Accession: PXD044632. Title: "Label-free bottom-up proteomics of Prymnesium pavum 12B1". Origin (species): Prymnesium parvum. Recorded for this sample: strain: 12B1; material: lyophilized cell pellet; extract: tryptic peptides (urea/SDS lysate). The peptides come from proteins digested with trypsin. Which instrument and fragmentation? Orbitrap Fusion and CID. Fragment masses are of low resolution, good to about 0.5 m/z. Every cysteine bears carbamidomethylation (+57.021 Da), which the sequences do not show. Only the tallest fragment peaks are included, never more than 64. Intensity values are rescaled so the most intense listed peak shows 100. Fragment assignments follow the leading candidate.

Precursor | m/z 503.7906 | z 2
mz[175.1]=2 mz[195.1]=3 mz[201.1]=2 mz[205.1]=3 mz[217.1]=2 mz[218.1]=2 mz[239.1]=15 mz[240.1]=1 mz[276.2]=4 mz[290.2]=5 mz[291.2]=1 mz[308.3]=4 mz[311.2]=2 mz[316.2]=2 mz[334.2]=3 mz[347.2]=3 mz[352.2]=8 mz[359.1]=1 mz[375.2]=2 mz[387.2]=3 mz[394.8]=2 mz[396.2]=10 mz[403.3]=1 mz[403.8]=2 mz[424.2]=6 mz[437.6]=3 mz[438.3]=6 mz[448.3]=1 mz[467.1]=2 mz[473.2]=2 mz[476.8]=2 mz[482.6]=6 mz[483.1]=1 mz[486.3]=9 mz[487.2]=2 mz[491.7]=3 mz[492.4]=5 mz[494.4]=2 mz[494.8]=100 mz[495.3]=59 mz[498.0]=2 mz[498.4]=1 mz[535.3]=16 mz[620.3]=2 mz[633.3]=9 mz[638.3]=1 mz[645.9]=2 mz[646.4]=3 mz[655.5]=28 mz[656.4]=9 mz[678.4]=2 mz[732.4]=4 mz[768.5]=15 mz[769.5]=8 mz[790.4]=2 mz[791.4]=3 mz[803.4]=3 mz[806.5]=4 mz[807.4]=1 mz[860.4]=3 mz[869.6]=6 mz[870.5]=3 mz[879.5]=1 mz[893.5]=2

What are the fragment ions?
239.1 -> b2 | 334.2 -> b3-H2O | 352.2 -> b3 | 494.8 -> precursor-H2O 2+ | 655.5 -> y7 | 656.4 -> y7 13C | 768.5 -> y8 | 769.5 -> y8 13C | 869.6 -> y9 | 870.5 -> y9 13C

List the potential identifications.
HTIPAALGAR [98%]

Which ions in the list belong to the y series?
y7, y8 and y9.

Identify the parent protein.
RNA helicase (AB1Y20_016696, A0AB34IAX0), residues 330 to 339.

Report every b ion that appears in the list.
b2 and b3.

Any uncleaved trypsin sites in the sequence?
Missed sites: 0.